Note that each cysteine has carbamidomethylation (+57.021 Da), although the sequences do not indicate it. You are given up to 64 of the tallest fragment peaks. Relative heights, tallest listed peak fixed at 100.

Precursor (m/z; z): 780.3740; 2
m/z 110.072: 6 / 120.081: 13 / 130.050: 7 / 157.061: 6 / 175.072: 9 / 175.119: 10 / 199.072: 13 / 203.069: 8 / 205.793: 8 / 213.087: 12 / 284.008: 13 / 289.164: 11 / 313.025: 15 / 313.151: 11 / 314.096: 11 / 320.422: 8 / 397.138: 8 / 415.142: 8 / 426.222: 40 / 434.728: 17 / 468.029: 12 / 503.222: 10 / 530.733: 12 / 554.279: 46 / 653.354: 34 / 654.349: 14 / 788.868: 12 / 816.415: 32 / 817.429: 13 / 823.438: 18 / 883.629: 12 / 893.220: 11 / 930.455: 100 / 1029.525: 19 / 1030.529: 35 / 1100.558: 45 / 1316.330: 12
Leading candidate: PTNM[Oxidation]AVNYVQHNR
Confidence: 0.99
Next best: none
Modifications: oxidation on M4 | Formula: C65H102N22O21S | Mass error: +1.5 ppm | Cleavages seen: 10 of 12 | Order not shown by the fragments: P1-N3
Ion assignments:
m/z 110.072: 6 "Imm-H" / 120.081: 13 "unknown" / 130.050: 7 "unknown" / 157.061: 6 "unknown" / 175.072: 9 "unknown" / 175.119: 10 "y1" / 199.072: 13 "unknown" / 203.069: 8 "unknown" / 205.793: 8 "unknown" / 213.087: 12 "unknown" / 284.008: 13 "unknown" / 289.164: 11 "y2" / 313.025: 15 "unknown" / 313.151: 11 "b3" / 314.096: 11 "unknown" / 320.422: 8 "unknown" / 397.138: 8 "unknown" / 415.142: 8 "unknown" / 426.222: 40 "y3" / 434.728: 17 "unknown" / 468.029: 12 "unknown" / 503.222: 10 "unknown" / 530.733: 12 "unknown" / 554.279: 46 "y4" / 653.354: 34 "y5" / 654.349: 14 "unknown" / 788.868: 12 "unknown" / 816.415: 32 "y6" / 817.429: 13 "unknown" / 823.438: 18 "unknown" / 883.629: 12 "unknown" / 893.220: 11 "unknown" / 930.455: 100 "y7" / 1029.525: 19 "y8" / 1030.529: 35 "unknown" / 1100.558: 45 "y9" / 1316.330: 12 "unknown"

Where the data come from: This sample is of Homo sapiens origin. Fragment ions were generated by HCD.